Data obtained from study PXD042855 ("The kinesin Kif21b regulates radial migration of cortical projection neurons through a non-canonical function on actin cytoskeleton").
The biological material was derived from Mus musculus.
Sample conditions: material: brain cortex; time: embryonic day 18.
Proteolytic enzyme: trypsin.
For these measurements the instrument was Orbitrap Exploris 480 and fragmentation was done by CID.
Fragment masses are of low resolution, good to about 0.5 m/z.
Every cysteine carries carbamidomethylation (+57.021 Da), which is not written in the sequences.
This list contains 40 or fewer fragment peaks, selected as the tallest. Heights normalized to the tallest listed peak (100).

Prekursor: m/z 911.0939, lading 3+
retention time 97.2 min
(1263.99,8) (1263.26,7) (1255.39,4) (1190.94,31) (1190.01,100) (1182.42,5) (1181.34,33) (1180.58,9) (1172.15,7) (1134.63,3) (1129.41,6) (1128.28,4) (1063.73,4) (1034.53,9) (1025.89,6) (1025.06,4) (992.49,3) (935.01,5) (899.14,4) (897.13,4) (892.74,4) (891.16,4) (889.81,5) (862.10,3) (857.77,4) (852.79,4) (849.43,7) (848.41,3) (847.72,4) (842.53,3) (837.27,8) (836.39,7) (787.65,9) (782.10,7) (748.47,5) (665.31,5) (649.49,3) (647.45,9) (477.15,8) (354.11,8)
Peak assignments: 477.15 (y4+), 647.45 (y6+), 849.43 (y8+), 1190.01 (y22++), 1263.26 (y23++), 354.11 (b2+), 665.31 (b5+), 992.49 (b17++), 1128.28 (b20++), 1180.58 (y22-H2O++), 1134.63 (b9-H2O+), 837.27 (a7+)
Peptide call: [Carbamyl]-YFPDVTVTWEVDGTTQTTGIENSK
Probability: 0.35
Precursor neutral mass: 2730.260 Da